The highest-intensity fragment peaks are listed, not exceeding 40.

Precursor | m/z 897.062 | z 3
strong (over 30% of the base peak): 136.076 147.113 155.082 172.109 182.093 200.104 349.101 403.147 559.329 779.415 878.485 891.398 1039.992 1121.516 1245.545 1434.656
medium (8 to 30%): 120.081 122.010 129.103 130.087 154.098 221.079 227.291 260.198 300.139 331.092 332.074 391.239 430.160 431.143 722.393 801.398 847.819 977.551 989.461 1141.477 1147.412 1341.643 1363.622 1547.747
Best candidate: none found
Measured neutral mass: 2688.164 Da

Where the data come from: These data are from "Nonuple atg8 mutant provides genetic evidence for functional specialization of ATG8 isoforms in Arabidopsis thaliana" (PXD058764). organism=Arabidopsis thaliana. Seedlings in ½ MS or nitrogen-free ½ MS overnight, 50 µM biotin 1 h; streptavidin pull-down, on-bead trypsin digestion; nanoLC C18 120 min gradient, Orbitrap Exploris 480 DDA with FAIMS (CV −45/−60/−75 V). Experimental condition: strain: Col-0; material: seedlings, 7-day-old; extract: streptavidin pull-down of biotinylated proteins, on-bead trypsin digest. The enzyme used for digestion was trypsin. For these measurements the instrument was Orbitrap Exploris 480 and fragmentation was done by HCD.